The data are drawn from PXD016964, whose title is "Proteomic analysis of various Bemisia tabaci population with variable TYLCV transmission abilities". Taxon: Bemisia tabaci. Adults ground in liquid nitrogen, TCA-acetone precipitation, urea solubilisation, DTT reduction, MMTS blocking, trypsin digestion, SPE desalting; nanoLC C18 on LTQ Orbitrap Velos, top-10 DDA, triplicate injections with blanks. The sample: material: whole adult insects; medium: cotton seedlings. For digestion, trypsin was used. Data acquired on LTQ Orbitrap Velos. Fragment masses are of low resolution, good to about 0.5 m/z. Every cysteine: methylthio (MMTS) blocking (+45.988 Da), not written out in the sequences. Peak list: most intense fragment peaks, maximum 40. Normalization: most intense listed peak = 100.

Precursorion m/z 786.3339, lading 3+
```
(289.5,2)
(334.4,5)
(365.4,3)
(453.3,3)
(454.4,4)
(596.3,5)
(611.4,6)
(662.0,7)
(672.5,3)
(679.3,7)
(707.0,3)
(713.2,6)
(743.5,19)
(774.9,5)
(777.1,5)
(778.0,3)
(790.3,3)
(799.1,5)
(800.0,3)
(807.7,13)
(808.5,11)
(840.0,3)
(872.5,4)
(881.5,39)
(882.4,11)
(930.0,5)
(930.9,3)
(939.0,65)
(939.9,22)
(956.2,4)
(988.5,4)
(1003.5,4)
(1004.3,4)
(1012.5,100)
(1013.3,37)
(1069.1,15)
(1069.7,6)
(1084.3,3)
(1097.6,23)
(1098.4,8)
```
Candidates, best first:
  YGLFDFEYTHQCQGTSEASK (prob. 99%)
Monoisotopic mass: 2355.9776 Da
Share of listed intensity explained: 60%
Bonds covered: 8 of 19
Species: Bemisia tabaci
Order not fixed by the main ion series: Y1-G2, F6-E7, H10-Q13, G14-K20
Ion assignments: 679.3 -> y7, 611.4 -> y11 2+, 662.0 -> y12 2+, 881.5 -> y15 2+, 939.0 -> y16 2+, 1012.5 -> y17 2+, 1069.1 -> y18 2+, 334.4 -> b3, 596.3 -> b5, 872.5 -> b7, 840.0 -> b13 2+, 453.3 -> a4, 743.5 -> b6 or y13 2+, 807.7 -> y8 or y14 2+